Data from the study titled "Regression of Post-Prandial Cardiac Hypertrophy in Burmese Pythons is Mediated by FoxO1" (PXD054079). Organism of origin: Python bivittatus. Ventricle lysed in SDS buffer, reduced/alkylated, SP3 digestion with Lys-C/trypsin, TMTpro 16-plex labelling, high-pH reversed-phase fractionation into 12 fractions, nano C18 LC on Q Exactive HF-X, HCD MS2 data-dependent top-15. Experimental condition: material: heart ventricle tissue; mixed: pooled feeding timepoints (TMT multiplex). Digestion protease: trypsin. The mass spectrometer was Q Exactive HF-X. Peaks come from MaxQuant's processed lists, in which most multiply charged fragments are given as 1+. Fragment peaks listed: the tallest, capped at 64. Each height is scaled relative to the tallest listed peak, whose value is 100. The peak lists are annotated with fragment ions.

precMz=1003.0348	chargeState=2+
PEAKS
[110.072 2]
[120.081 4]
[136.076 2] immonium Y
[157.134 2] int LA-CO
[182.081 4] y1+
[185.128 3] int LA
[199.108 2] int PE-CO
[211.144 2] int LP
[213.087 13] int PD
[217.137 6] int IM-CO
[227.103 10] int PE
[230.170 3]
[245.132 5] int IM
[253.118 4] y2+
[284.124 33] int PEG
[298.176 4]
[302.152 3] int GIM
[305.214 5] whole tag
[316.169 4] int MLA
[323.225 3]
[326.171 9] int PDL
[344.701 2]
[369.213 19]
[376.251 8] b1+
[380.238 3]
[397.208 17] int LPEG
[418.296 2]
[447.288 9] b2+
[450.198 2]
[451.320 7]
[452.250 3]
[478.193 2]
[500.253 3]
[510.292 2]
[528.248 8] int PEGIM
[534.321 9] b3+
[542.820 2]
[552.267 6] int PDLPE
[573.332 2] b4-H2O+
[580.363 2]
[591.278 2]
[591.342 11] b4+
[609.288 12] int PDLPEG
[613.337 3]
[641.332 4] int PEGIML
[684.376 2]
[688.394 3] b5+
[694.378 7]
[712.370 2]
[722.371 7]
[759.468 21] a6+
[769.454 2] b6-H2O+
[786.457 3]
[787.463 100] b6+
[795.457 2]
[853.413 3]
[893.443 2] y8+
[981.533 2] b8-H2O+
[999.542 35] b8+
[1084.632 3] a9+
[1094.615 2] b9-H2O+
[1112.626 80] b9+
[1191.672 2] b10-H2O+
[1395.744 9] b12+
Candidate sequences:
* [+304.2071]-AASGPVPDLPEGIMLAY: very strong
PTMs: a TMTpro tag on the N-terminus | Molecular formula: C85[13C]7H146N18[15N]2O27S | Monoisotopic mass: 2004.0563 Da | Matched intensity: 82% | Backbone bonds with an ion: 11 of 16 | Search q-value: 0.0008 | Source protein: Ubiquitin-like modifier-activating enzyme 5 (UBA5, A0A9F2PLG7) | Position in protein: 352-368 | Organism: Python bivittatus | Cleavage: one end was not made by the enzyme